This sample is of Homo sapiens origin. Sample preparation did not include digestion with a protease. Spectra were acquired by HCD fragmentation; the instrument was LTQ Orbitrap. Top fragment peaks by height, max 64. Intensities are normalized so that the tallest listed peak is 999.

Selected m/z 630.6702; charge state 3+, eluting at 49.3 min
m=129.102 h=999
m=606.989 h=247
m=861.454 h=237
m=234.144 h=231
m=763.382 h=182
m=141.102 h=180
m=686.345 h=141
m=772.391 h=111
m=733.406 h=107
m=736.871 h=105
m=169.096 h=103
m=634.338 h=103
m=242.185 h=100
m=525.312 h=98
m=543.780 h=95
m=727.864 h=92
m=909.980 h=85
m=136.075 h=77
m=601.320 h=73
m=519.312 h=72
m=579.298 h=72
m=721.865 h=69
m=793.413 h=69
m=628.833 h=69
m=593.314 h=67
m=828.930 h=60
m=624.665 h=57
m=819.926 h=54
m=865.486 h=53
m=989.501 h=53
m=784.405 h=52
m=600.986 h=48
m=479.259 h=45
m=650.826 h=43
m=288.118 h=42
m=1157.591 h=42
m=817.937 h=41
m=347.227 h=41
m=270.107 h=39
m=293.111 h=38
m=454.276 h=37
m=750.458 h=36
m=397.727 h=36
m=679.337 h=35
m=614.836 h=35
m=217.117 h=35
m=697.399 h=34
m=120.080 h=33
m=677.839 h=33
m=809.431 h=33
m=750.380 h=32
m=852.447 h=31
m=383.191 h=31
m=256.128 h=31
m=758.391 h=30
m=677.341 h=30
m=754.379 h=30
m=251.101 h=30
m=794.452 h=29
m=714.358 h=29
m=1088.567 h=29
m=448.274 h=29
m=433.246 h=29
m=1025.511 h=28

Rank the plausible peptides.
APSLRPKDYEVDATLKS 99%

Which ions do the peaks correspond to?
136.075 Imm-Y | 141.102 a2+ | 169.096 b2+ | 217.117 y2-NH3+ | 234.144 y2+ | 242.185 int(LK) | 256.128 b3+ | 270.107 int(DAT-H2O) | 288.118 int(DAT) | 293.111 int(YE) | 347.227 y3+ | 433.246 b8++ | 448.274 y4+ | 454.276 int(PSLR) | 519.312 y5+ | 525.312 b5+ | 579.298 b10++ | 606.989 y16+++ | 624.665 prec-H2O+++ | 628.833 b11++ | 634.338 y6+ | 677.341 b12-H2O++ | 677.839 b12-NH3++ | 686.345 b12++ | 721.865 b13++ | 733.406 y7+ | 750.458 b7+ | 763.382 b14-H2O++ | 772.391 b14++ | 809.431 y14-NH3++ | 817.937 y14++ | 819.926 b15-H2O++ | 828.930 b15++ | 852.447 y15-H2O++ | 861.454 y15++ | 865.486 b8+ | 909.980 y16++ | 1025.511 y9+ | 1157.591 b10+